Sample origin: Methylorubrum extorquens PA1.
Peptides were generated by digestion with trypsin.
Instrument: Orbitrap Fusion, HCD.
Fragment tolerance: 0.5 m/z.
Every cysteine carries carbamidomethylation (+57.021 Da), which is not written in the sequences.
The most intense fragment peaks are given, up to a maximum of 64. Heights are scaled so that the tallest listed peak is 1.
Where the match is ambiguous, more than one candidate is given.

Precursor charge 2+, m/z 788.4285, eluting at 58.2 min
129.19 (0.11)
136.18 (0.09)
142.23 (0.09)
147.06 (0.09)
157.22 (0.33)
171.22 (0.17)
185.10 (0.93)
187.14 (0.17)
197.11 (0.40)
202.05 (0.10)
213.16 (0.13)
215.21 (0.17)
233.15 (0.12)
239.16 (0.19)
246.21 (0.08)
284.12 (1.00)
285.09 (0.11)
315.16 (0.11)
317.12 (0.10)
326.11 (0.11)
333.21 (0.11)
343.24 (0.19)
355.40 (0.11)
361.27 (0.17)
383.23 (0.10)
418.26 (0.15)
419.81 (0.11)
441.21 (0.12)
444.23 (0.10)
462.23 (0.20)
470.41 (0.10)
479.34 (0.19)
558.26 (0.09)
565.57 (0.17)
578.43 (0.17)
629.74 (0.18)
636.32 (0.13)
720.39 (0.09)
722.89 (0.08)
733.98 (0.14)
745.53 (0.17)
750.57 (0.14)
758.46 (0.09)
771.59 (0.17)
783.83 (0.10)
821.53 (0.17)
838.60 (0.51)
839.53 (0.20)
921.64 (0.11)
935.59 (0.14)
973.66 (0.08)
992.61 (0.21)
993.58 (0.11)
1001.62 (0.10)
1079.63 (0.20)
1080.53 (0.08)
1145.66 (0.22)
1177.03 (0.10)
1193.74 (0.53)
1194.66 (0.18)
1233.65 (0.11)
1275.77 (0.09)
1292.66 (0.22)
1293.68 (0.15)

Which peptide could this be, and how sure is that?
ALVVNSGNANAFTGLK, 0.99

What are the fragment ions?
284.12 [b3]; 185.10 [b2]; 1193.74 [y12]; 157.22 [a2]; 1292.66 [y13]; 992.61 [y10]; 1079.63 [y11]; 479.34 [b5-H2O]; 1194.66 [y12 isotope]; 821.53 [y8]; 565.57 [y5]; 418.26 [y4]; 1293.68 [y13 isotope]; 935.59 [y9]; 750.57 [y7]; 636.32 [y6]; 129.19 [y1-H2O]; 355.40 [a4]; 317.12 [y3]; 383.23 [b4]; 1275.77 [y13-NH3]; 147.06 [y1]; 1080.53 [y11 isotope]

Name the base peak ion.
The ion observed at m/z 284.12 is b3. It represents the first 3 residues (ALV), charge 1+.